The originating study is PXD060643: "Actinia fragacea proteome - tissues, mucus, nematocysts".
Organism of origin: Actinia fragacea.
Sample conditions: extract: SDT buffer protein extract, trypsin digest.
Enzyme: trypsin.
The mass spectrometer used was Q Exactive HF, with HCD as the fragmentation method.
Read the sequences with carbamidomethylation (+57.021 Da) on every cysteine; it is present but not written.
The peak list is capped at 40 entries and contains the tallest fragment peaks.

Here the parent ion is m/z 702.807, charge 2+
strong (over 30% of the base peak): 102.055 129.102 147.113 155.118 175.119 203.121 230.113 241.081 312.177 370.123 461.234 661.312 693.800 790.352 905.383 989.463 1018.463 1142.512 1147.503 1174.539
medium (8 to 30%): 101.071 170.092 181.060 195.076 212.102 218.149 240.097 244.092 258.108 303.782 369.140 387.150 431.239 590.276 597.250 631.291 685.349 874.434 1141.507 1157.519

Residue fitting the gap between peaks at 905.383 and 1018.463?
Difference 113.080, in line with leucine or isoleucine (L/I) (residue mass 113.084).

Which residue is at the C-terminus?
Lysine (K).

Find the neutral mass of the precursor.
1403.599 Da, which is the difference m/z − 1.00728 multiplied by 2.

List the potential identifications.
* QEELDEAENEAK - very high

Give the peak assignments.
a1+ at 101.071, imm. E at 102.055, y1-H2O+ at 129.102, y1+ at 147.113, y2+ at 218.149, a2+ at 230.113, b2-H2O+ at 240.097, b2-NH3+ at 241.081, int. EN at 244.092, b2+ at 258.108, b3-H2O+ at 369.140, b3-NH3+ at 370.123, b3+ at 387.150, y4+ at 461.234, y5+ at 590.276, b5-H2O+ at 597.250, y6+ at 661.312, parent-H2O++ at 693.800, y7+ at 790.352, y8+ at 905.383, y9+ at 1018.463, y10+ at 1147.503

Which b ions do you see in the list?
b2 and b3.

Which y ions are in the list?
y1, y2, y4, y5, y6, y7, y8, y9 and y10.

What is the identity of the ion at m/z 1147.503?
m/z: 1147.503 | Ion: y10+ | Description: the last 10 residues (ELDEAENEAK), charge 1+